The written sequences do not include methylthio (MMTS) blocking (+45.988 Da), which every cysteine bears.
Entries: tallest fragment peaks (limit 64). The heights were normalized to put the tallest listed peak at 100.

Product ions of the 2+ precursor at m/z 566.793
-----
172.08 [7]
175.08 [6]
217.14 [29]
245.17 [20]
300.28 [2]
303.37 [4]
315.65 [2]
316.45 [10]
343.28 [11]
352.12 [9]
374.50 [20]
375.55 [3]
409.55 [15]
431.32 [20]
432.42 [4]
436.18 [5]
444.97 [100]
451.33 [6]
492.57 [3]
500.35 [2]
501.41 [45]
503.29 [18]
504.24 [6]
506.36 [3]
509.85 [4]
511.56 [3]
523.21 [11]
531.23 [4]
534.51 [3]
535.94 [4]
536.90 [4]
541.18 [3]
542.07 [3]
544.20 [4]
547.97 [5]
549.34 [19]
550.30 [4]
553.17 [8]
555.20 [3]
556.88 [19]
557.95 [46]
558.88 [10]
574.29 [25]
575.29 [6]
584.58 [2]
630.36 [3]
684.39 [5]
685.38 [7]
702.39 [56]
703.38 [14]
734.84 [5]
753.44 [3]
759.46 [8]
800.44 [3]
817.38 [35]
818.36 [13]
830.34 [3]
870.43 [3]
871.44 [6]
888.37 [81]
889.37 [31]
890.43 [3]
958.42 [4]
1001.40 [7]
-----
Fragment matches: 175.08 y_1 +R | 303.37 y_2 +K | 374.50 y_3 +A | 503.29 y_4 +E | 574.29 y_5 +A | 702.39 y_6 +Q | 352.12 y_6²⁺ | 817.38 y_7 +D | 409.55 y_7²⁺ | 888.37 y_8 +A | 444.97 y_8²⁺ | 1001.40 y_9 +L | 501.41 y_9²⁺ | 245.17 b_2 +ML | 316.45 b_3 +A | 431.32 b_4 +D | 630.36 b_6 +QA | 759.46 b_7 +E | 830.34 b_8 +A | 958.42 b_9 +K | 684.39 y_6-H2O | 685.38 y_6-NH3 | 800.44 y_7-NH3 | 870.43 y_8-H2O | 871.44 y_8-NH3 | 541.18 b_5-H2O | 217.14 a_2 | 531.23 a_5 | 557.95 parent-H2O²⁺ | 375.55 y_3 iso1 | 432.42 b_4 iso1 | 504.24 y_4 iso1 | 575.29 y_5 iso1 | 703.38 y_6 iso1 | 818.36 y_7 iso1 | 889.37 y_8 iso1
Leading candidate: MLADQAEAKR
How sure: 99%
Other candidates: none close
Mods: none
Matched intensity: 81%
Protein match: Ribosomal protein L19 (BEMITA_LOCUS5629, A0A9P0A8V8)
Residues: 154-163
Protein's organism: Bemisia tabaci
Residues the ladder does not order: none

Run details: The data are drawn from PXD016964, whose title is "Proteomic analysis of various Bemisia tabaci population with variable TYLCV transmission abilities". Sample: Bemisia tabaci. Adults ground in liquid nitrogen, TCA-acetone precipitation, urea solubilisation, DTT reduction, MMTS blocking, trypsin digestion, SPE desalting; nanoLC C18 on LTQ Orbitrap Velos, top-10 DDA, triplicate injections with blanks. Experimental condition: material: whole adult insects; medium: cotton seedlings. The peptides result from digestion with trypsin. Instrument | LTQ Orbitrap Velos. Fragment m/z values are accurate only to about 0.5.